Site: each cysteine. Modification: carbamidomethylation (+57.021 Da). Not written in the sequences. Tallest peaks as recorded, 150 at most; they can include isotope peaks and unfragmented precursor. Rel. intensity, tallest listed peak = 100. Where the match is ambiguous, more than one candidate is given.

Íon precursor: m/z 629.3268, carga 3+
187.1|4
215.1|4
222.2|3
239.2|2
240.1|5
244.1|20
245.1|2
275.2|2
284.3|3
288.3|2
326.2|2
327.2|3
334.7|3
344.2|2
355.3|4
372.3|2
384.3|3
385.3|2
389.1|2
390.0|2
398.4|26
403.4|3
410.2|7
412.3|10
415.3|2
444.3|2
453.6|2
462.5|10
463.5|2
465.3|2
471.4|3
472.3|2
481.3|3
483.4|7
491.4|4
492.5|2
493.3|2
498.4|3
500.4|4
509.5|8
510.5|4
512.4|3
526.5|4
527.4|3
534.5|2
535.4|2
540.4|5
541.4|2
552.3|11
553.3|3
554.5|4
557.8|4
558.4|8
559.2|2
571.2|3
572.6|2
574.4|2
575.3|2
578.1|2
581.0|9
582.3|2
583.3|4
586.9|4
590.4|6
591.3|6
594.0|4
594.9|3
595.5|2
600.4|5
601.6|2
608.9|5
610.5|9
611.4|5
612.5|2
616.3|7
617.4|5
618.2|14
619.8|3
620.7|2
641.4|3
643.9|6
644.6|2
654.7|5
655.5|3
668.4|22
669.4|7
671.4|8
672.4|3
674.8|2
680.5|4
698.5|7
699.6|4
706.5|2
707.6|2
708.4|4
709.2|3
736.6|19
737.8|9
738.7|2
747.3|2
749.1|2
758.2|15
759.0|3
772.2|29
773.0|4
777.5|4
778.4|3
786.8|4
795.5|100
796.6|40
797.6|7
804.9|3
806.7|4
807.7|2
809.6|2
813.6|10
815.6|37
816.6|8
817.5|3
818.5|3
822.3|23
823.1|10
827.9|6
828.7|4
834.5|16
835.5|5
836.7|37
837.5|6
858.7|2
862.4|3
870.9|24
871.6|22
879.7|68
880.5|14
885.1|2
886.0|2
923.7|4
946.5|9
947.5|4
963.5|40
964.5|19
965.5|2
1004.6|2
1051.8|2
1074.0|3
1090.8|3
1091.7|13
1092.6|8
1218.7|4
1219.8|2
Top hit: KQDVEAYEKPASKPAPQ
Confidence in the match: 0.99
PTMs: none
Formula: C83H132N22O28
Precursor error: +0.2 ppm
Backbone bonds with an ion: 13 of 16
Protein's organism: Bacillus subtilis
Peptide ends: one end was not made by the enzyme
What each peak is: 795.5 -> y8, 879.7 -> y16++, 963.5 -> b8, 796.6 -> y8 isotope, 815.6 -> y15++, 398.4 -> y8++, 822.3 -> b15++, 244.1 -> y2, 964.5 -> b8 isotope, 834.5 -> b7, 758.2 -> y14++, 1091.7 -> b9, 462.5 -> y9++, 412.3 -> y4, 581.0 -> b16+++ or y16-H2O+++, 1092.6 -> b9 isotope, 671.4 -> b6, 698.5 -> y7, 835.5 -> b7 isotope, 540.4 -> y5, 600.4 -> b5, 699.6 -> y7 isotope, 923.7 -> y9, 471.4 -> b4, 672.4 -> b6 isotope, 541.4 -> y5 isotope, 601.6 -> b5 isotope

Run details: Origin (species): Bacillus subtilis subsp. subtilis str. 168. The digest was prepared with trypsin. Fragmentation = CID. Fragment m/z values are accurate only to about 0.5.